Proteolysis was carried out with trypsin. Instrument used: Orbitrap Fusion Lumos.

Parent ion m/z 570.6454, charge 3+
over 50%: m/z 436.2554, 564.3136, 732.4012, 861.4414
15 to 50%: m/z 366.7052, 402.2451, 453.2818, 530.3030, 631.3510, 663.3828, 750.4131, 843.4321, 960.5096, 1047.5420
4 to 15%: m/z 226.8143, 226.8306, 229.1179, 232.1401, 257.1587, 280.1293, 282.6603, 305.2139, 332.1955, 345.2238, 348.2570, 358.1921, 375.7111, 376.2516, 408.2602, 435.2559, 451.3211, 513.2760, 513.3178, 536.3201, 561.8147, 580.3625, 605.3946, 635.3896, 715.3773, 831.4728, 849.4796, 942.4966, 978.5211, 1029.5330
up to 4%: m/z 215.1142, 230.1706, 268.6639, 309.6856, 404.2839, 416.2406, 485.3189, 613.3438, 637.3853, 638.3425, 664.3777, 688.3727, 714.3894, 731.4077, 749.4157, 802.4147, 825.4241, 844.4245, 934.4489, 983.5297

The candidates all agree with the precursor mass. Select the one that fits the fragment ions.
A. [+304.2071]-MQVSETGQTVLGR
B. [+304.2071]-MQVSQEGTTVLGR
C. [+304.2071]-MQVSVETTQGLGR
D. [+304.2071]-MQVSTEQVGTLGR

C - [+304.2071]-MQVSVETTQGLGR. Matched b and y ions: 10 for A, 8 for B, 16 for C and 8 for D.

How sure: 99%
Fragment assignments: 232.1401 is y2 +GR, 345.2238 is y3 +L, 402.2451 is y4 +G, 530.3030 is y5 +Q, 631.3510 is y6 +T, 732.4012 is y7 +T, 366.7052 is y7++, 861.4414 is y8 +E, 960.5096 is y9 +V, 1047.5420 is y10 +S, 436.2554 is b1 +[+304.2071]-M, 564.3136 is b2 +Q, 663.3828 is b3 +V, 750.4131 is b4 +S, 849.4796 is b5 +V, 978.5211 is b6 +E, 215.1142 is y2-NH3, 513.2760 is y5-NH3, 613.3438 is y6-H2O, 714.3894 is y7-H2O, 715.3773 is y7-NH3, 358.1921 is y7-NH3++, 843.4321 is y8-H2O, 942.4966 is y9-H2O, 1029.5330 is y10-H2O, 831.4728 is b5-H2O, 408.2602 is a1, 536.3201 is a2, 635.3896 is a3, 229.1179 is internal-VE, 305.2139 is intact tag